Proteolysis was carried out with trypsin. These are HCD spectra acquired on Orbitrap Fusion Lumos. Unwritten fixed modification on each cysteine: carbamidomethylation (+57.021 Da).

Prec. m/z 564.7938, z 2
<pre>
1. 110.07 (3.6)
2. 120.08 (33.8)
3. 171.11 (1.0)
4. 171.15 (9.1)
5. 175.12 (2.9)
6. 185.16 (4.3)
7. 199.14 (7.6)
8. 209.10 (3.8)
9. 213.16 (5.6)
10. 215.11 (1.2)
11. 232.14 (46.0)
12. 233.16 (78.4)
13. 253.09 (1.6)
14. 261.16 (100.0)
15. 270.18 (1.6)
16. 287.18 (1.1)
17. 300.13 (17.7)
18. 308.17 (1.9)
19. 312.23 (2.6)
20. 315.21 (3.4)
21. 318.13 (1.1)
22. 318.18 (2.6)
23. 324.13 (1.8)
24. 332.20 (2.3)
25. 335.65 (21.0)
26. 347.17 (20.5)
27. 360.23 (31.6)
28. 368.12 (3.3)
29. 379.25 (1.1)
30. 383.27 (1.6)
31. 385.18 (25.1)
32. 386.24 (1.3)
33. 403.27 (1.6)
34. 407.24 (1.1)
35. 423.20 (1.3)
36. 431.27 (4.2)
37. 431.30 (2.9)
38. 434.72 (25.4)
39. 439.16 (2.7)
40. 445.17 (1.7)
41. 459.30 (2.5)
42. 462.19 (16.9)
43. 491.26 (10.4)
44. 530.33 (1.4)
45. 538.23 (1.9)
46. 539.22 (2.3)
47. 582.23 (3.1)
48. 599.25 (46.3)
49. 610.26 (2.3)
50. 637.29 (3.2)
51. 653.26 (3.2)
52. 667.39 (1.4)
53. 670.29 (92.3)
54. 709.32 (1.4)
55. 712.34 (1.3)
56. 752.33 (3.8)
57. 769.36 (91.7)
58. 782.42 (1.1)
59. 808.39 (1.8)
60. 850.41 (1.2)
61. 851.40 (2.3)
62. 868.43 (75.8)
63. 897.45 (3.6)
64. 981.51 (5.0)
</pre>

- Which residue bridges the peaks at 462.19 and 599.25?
  The spacing of 137.06 matches histidine (H), whose residue mass is 137.06.

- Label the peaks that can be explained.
  immonium H = 110.07, immonium F = 120.08, internal VA = 171.11, internal VV-CO = 171.15, y(1) = 175.12, internal LV-CO = 185.16, internal VV = 199.14, internal AH = 209.10, internal LV = 213.16, y(2)-NH3 = 215.11, y(2) = 232.14, a(2) = 233.16, internal HD = 253.09, b(2) = 261.16, internal VVA = 270.18, y(5)^2 = 300.13, internal VAH = 308.17, internal LVV = 312.23, internal AHD = 324.13, y(6)^2 = 335.65, y(3) = 347.17, b(3) = 360.23, internal HDD = 368.12, internal LVVA = 383.27, y(7)^2 = 385.18, internal VVAH = 407.24, internal VAHD = 423.20, a(4) = 431.30, y(8)^2 = 434.72, internal AHDD = 439.16, y(4)-NH3 = 445.17, b(4) = 459.30, y(4) = 462.19, y(9)^2 = 491.26, b(5) = 530.33, y(5)-NH3 = 582.23, y(5) = 599.25, y(6)-NH3 = 653.26, b(6) = 667.39, y(6) = 670.29, y(7)-NH3 = 752.33, y(7) = 769.36, b(7) = 782.42, y(8)-H2O = 850.41, y(8)-NH3 = 851.40, y(8) = 868.43, b(8) = 897.45, y(9) = 981.51

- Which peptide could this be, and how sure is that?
  FLVVAHDDGR - very high, 99%